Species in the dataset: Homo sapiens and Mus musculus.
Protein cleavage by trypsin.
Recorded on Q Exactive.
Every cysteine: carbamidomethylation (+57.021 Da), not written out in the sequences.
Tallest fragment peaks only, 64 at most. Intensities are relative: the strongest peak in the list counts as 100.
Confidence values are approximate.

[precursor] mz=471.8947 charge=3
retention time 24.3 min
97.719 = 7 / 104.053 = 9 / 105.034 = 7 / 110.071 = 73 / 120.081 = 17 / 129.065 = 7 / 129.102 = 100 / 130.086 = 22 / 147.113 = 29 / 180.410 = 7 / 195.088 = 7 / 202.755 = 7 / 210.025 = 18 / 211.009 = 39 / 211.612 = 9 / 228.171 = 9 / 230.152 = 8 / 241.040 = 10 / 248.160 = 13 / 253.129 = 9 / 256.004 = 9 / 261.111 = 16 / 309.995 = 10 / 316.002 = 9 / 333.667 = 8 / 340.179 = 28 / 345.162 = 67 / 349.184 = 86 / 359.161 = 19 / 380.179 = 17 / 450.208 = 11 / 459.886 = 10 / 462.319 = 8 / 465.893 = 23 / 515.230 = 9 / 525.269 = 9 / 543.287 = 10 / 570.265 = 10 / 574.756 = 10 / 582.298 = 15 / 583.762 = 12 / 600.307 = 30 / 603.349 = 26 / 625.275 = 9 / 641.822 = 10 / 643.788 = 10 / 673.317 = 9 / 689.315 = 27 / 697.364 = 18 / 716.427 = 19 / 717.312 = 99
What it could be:
1) MYREHPGGTHTK 99%
Modifications: none; Chemical formula: C60H92N20O18S; Mass error: +0.2 ppm; Cleavages seen: 7 of 11; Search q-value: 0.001; Protein match: Corepressor interacting with RBPJ 1 (CIR1, Q86X95); Measured neutral mass: 1412.662 Da
Explained peaks:
97.719 = 7 unknown / 104.053 = 9 immonium M / 105.034 = 7 unknown / 110.071 = 73 immonium H / 120.081 = 17 unknown / 129.065 = 7 unknown / 129.102 = 100 y1-H2O / 130.086 = 22 y1-NH3 / 147.113 = 29 y1 / 180.410 = 7 unknown / 195.088 = 7 unknown / 202.755 = 7 unknown / 210.025 = 18 unknown / 211.009 = 39 unknown / 211.612 = 9 unknown / 228.171 = 9 unknown / 230.152 = 8 y2-H2O / 241.040 = 10 unknown / 248.160 = 13 y2 / 253.129 = 9 unknown / 256.004 = 9 unknown / 261.111 = 16 unknown / 309.995 = 10 unknown / 316.002 = 9 unknown / 333.667 = 8 unknown / 340.179 = 28 y7-H2O^2 / 345.162 = 67 unknown / 349.184 = 86 y7^2 / 359.161 = 19 b5^2 / 380.179 = 17 unknown / 450.208 = 11 int. PGGTH / 459.886 = 10 unknown / 462.319 = 8 unknown / 465.893 = 23 p-H2O^3 / 515.230 = 9 b9^2 / 525.269 = 9 y5-H2O / 543.287 = 10 y5 / 570.265 = 10 unknown / 574.756 = 10 b10-H2O^2 / 582.298 = 15 y6-H2O / 583.762 = 12 b10^2 / 600.307 = 30 y6 / 603.349 = 26 unknown / 625.275 = 9 b11-H2O^2 / 641.822 = 10 y11^2 / 643.788 = 10 unknown / 673.317 = 9 unknown / 689.315 = 27 a5 / 697.364 = 18 y7 / 716.427 = 19 unknown / 717.312 = 99 b5